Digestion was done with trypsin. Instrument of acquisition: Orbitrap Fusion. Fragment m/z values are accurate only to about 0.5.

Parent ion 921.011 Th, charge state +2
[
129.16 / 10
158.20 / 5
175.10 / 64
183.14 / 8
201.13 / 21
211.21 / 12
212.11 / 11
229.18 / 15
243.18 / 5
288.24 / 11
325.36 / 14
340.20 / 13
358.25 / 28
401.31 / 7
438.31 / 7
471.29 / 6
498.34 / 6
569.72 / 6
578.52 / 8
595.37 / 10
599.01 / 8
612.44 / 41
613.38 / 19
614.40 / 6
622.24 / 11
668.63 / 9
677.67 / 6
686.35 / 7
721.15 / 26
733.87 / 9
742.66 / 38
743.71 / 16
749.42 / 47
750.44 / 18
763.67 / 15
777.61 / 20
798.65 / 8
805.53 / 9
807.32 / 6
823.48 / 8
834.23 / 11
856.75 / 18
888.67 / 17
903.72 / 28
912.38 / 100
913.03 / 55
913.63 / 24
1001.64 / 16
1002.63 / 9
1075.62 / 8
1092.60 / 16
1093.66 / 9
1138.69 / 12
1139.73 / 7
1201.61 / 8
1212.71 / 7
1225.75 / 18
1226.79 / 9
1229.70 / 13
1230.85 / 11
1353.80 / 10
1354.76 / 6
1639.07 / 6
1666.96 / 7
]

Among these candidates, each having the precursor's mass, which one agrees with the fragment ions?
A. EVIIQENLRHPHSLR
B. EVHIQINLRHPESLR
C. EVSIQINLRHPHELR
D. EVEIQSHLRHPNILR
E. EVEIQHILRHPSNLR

D fits best. Tally of matched b and y ions: 10 for A, 9 for B, 10 for C, 22 for D and 14 for E.

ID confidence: confident, 99%
Peak labels:
y1-NH3	158.20
y1	175.10
a2	201.13
b2-H2O	211.21
b2	229.18
y2	288.24
b3-H2O	340.20
b3	358.25
y3	401.31
b4	471.29
y4-NH3	498.34
y9²⁺	578.52
y5-NH3	595.37
y5	612.44
y5+i	613.38
y10²⁺	622.24
b6	686.35
b12²⁺	721.15
y12²⁺	742.66
y6	749.42
y6+i	750.44
b13²⁺	777.61
b7-H2O	805.53
y13²⁺	807.32
b7	823.48
b14²⁺	834.23
y14²⁺	856.75
prec-H2O²⁺	912.38
y8-NH3	1001.64
y8-NH3+i	1002.63
b9-NH3	1075.62
b9	1092.60
b9+i	1093.66
y9-NH3	1138.69
y9-NH3+i	1139.73
b10-NH3	1212.71
y10-NH3	1225.75
y10-NH3+i	1226.79
b10	1229.70
b10+i	1230.85
y11-NH3	1353.80
y11-NH3+i	1354.76
a14	1639.07
b14	1666.96